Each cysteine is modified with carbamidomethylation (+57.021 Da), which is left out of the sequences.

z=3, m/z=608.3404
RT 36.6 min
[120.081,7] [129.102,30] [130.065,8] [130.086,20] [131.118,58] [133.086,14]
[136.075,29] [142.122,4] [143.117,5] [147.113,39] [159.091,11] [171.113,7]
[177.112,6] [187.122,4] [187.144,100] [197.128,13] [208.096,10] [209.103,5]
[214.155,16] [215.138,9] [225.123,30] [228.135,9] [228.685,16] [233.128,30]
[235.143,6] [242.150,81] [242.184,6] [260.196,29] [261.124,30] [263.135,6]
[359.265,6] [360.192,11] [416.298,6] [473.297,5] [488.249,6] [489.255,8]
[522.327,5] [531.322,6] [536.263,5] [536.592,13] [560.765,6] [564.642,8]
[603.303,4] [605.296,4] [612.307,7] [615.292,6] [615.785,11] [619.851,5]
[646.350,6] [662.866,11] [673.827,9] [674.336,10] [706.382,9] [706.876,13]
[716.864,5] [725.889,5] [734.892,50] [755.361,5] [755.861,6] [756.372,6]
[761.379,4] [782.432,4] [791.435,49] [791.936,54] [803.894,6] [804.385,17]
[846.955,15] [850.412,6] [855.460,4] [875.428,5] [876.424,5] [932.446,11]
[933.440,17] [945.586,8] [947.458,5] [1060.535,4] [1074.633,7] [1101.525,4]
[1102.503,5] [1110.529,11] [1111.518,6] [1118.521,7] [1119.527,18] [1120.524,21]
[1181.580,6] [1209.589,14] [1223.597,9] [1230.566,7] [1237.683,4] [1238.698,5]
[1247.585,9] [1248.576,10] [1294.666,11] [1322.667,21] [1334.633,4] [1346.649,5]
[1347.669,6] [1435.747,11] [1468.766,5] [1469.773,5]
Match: LQIGSSYEGRPIYVLK
Match confidence: 0.99
Modified residues: none; Theoretical neutral mass: 1821.9989 Da; Precursor error: +0.3 ppm; Explained intensity: 40%; Bonds covered: 12 of 15; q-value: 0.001; Order not shown by the fragments: G9-I12
Peaks accounted for: 147.113 [y1]; 260.196 [y2]; 359.265 [y3]; 522.327 [y4]; 945.586 [y8]; 473.297 [y8^2]; 1074.633 [y9]; 1237.683 [y10]; 662.866 [y11^2]; 706.382 [y12^2]; 1468.766 [y13]; 734.892 [y13^2]; 791.435 [y14^2]; 855.460 [y15^2]; 242.150 [b2]; 129.102 [y1-H2O]; 130.086 [y1-NH3]; 242.184 [y2-H2O]; 725.889 [y13-H2O^2]; 782.432 [y14-H2O^2]; 846.955 [y15-NH3^2]; 225.123 [b2-NH3]; 214.155 [a2]; 136.075 [imm Y]; 791.936 [y14^2 isotope]; 1469.773 [y13 isotope]

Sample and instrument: Peptides were produced with trypsin as the protease. Instrument and fragmentation method: Q Exactive HF, HCD.